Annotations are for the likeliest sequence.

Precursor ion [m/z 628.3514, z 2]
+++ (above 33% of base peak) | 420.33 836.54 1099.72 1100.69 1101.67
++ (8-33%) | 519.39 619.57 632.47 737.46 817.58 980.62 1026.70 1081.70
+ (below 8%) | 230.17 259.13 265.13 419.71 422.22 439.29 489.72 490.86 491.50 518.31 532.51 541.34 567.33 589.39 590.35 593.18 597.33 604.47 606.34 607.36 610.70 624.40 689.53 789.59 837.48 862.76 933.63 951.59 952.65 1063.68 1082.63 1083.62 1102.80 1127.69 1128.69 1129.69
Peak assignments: 439.29 = y3 +YTR; 624.40 = y5 +GQ; 737.46 = y6 +I; 836.54 = y7 +V; 420.33 = b1 +(tmtpro)-D; 519.39 = b2 +V; 632.47 = b3 +I; 689.53 = b4 +G; 817.58 = b5 +Q; 980.62 = b6 +Y; 1081.70 = b7 +T; 259.13 = y2-NH3; 422.22 = y3-NH3; 606.34 = y5-H2O; 1063.68 = b7-H2O; 604.47 = a3; 619.57 = p-H2O 2+; 837.48 = y7 iso1; 1082.63 = b7 iso1
Possible identities: {"(tmtpro)-DVIGQYTR": 0.99}
Mods: a TMTpro tag on the N-terminus; Monoisotopic mass: 1254.6893 Da; Precursor mass error: -0.8 ppm; Taxon: Streptomyces venezuelae; Order not shown by the fragments: none

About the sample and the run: Sample from Streptomyces venezuelae. The study asks how the response regulator MtrA controls development in Streptomyces venezuelae, whose deletion mutant is bald on R2YE but sporulates on MYM agar. Wild-type and mtrA deletion strains were grown on MYM or R2YE (without glucose) agar and compared by TMT-multiplexed proteomics. Conditions of this sample: strain: NRRL B-65442; material: mycelium from agar colonies; time: 5 days; mixed channels: wild type and mtrA deletion, each on MYM agar and R2YE agar; genome: NZ_CP018074.1. Protease used: trypsin. Spectra were acquired by CID fragmentation; the instrument was Orbitrap Eclipse. Fragment m/z values are accurate only to about 0.5.